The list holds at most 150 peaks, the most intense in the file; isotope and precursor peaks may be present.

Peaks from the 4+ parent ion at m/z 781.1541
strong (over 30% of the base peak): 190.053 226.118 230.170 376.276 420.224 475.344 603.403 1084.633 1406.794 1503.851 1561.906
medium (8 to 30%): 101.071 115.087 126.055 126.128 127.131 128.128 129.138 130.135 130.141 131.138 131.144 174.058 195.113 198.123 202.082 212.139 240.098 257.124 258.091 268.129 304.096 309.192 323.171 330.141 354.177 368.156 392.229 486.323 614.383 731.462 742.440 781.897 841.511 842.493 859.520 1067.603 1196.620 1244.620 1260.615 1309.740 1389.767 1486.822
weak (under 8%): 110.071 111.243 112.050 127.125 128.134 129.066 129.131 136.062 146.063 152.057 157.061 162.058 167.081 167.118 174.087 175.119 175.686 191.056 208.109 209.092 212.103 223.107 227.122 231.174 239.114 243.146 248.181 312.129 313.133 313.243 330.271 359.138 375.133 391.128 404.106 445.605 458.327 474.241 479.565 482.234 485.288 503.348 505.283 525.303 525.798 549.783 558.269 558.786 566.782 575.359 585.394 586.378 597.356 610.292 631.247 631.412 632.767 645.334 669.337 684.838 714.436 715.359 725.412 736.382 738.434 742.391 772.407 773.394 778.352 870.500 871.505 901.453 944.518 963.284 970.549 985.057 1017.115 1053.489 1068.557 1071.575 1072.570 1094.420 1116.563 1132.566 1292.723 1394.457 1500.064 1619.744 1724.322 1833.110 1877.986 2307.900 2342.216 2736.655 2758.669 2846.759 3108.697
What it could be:
- [Acetyl]-M[Oxidation]NSQQQK[TMT6plex]QPC[Carbamidomethyl]TPPPQPQQQQVK[TMT6plex], confident, 98%
Modified residues: acetylation on the N-terminus, oxidation on M1, a TMT 6/10/11-plex tag on K7, carbamidomethylation on C10 and a TMT 6/10/11-plex tag on K22
Formula: C126[13C]8H219N37[15N]2O42S2
Monoisotopic mass: 3120.5850 Da
Cleavages seen: 14 of 21
Protein match: Cornifin-A (SPRR1A, P35321)
Location: 1-22
Organism: Homo sapiens
Neutral mass: 3120.587 Da
Order not fixed by the main ion series: Q4-K7, P9-T11, P14-Q15, P16-Q17
Fragment annotation: y7 1084.633, y10 1406.794, y1 376.276, y11 1503.851, int(QP) 226.118, int(PPPQ) 420.224, y2 475.344, y3 603.403, b1 190.053, cleaved tag 230.170, y5 859.520, tag reporter 131.138, int(QQK[TMT6plex]) 614.383, int(PPQ) 323.171, y4 731.462, tag reporter 131.144, y5-NH3 842.493, int(QQQK[TMT6plex]) 742.440, tag reporter 129.138, imm(Q) 101.071, tag reporter 127.131, b8 1260.615, tag reporter 128.128, int(QPQ) 354.177, int(QK[TMT6plex]) 486.323, tag reporter 130.141, y7-NH3 1067.603, int(QQ) 257.124, b2-CH4SO 240.098, y9 1309.740, tag reporter 126.128, b2 304.096, b8-CH4SO 1196.620, int(NS) 202.082, int(QP-CO) 198.123, y11-NH3 1486.822, int(NSQ) 330.141, tag reporter 130.135, int(PP) 195.113, y10-NH3 1389.767, int(PC[Carbamidomethyl]) 258.091, b3 391.128, y4-NH3 714.436, int(PC[Carbamidomethyl]T) 359.138, b7 1132.566, y6-NH3 970.549, tag reporter 128.134, int(QP) isotope 227.122, int(NS-CO) 174.087, y3-NH3 586.378, int(QPQQ) 482.234, cleaved tag isotope 231.174, int(PQQQQ) 610.292, tag reporter 127.125, a1 162.058, int(PP-CO) 167.118, int(NSQ-H2O) 312.129, int(PPPQPQ) 645.334, y3-H2O 585.394, b1 isotope 191.056, int(QK[TMT6plex]-CO) 458.327, b7 2+ 566.782, b7-CH4SO 1068.557, y9-NH3 1292.723, tag reporter 129.131, b7-NH3 2+ 558.269

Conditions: The sample was taken from Homo sapiens. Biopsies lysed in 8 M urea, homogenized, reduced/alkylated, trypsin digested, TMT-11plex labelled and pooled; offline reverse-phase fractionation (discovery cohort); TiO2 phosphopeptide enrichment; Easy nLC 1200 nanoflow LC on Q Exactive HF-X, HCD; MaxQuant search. Recorded for this sample: material: esophageal biopsy; multiplexed: Barrett's esophagus, paired adjacent normal and non-Barrett's control biopsies. Enzymatic digestion was performed using trypsin. Acquisition instrument: Q Exactive HF-X. Processing: isotope clusters collapsed and converted to charge 1; other peaks left as measured.